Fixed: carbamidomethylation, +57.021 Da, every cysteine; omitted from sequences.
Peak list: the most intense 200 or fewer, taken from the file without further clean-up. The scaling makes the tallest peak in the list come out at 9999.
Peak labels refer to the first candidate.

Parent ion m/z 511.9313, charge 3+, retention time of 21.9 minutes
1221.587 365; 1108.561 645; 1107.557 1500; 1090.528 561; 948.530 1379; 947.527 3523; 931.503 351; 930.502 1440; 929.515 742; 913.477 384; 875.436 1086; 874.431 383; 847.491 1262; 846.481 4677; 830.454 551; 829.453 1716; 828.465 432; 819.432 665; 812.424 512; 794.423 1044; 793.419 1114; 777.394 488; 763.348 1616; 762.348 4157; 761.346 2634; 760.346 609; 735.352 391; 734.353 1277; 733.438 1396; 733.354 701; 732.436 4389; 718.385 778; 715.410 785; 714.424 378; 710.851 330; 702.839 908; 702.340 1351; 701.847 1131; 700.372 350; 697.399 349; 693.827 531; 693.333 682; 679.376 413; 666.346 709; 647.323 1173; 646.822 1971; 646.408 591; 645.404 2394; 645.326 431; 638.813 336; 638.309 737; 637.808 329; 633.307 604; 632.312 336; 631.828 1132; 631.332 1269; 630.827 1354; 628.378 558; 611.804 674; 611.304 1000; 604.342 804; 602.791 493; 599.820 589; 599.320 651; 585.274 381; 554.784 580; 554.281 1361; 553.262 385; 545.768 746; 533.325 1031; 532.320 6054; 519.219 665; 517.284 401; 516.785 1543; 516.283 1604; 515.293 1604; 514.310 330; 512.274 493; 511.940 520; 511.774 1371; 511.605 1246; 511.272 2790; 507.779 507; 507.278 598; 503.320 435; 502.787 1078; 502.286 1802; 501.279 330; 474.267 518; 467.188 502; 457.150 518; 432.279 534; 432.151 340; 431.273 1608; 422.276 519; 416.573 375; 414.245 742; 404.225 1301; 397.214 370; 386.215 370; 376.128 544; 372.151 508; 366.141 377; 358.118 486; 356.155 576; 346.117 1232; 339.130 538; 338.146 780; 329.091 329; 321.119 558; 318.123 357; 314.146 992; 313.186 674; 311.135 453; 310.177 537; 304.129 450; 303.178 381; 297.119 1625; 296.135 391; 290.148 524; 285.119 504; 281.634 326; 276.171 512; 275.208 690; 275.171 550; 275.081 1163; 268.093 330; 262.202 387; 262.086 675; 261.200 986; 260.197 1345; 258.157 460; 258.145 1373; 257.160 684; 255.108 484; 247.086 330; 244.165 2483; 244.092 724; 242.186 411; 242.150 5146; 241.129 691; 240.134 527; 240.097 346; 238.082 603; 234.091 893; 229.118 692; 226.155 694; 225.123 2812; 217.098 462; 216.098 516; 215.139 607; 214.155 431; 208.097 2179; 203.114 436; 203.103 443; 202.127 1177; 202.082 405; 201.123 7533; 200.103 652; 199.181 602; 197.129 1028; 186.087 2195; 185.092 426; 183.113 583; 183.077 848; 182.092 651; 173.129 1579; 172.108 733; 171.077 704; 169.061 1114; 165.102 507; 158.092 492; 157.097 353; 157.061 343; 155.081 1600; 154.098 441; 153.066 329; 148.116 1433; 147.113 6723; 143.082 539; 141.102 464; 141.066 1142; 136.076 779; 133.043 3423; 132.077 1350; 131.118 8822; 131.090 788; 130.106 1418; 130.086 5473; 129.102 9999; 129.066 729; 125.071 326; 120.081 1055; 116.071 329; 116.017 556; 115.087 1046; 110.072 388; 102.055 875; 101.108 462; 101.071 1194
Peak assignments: 147.113 is y1 +K | 275.171 is y2 +Q | 431.273 is y3 +R | 532.320 is y4 +T | 645.404 is y5 +I | 732.436 is y6 +S | 846.481 is y7 +N | 947.527 is y8 +T | 474.267 is y8++ | 1107.557 is y9 +C | 554.281 is y9++ | 611.304 is y10++ +N | 646.822 is y11++ +A | 710.851 is y12++ +Q | 242.150 is b2 +LQ | 313.186 is b3 +A | 129.102 is y1-H2O | 130.086 is y1-NH3 | 257.160 is y2-H2O | 258.145 is y2-NH3 | 414.245 is y3-NH3 | 514.310 is y4-H2O | 515.293 is y4-NH3 | 628.378 is y5-NH3 | 714.424 is y6-H2O | 715.410 is y6-NH3 | 828.465 is y7-H2O | 829.453 is y7-NH3 | 929.515 is y8-H2O | 930.502 is y8-NH3 | 1090.528 is y9-NH3 | 545.768 is y9-NH3++ | 602.791 is y10-NH3++ | 638.309 is y11-NH3++ | 701.847 is y12-H2O++ | 702.340 is y12-NH3++ | 225.123 is b2-NH3 | 214.155 is a2 | 314.146 is int(QAN) | 346.117 is int(ANC) | 358.118 is int(NCT-H2O) | 376.128 is int(NCT) | 386.215 is int(TRQ) | 101.071 is imm Q | 101.108 is imm K | 133.043 is imm C(cam) | 130.106 is y1-H2O 13C | 131.090 is y1-NH3 13C | 148.116 is y1 13C | 432.279 is y3 13C | 533.325 is y4 13C | 554.784 is y9++ 13C | 611.804 is y10++ 13C | 638.813 is y11-NH3++ 13C | 646.408 is y5 13C | 647.323 is y11++ 13C | 702.839 is y12-NH3++ 13C | 733.438 is y6 13C | 830.454 is y7-NH3 13C | 847.491 is y7 13C | 931.503 is y8-NH3 13C | 948.530 is y8 13C | 1108.561 is y9 13C
Candidate: LQANCTNSITRQK
Reliability: 99%
Runners-up: nothing close
Molecular formula: C61H108N22O22S | Calculated monoisotopic mass: 1532.7729 Da | Bond coverage: 12 of 12 | Protein match: Transmembrane protein 120A (Tmem120a, Q8C1E7) | Position in protein: 43-55 | Order not fixed by the main ion series: none

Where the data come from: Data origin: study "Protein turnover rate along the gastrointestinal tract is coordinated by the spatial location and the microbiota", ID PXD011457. Organism: Mus musculus. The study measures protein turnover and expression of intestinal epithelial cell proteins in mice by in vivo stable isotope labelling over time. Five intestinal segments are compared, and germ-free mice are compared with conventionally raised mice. Sample details: fraction: SAX fraction pH 11. Cleavage enzyme: trypsin. Tandem mass spectra were obtained by HCD.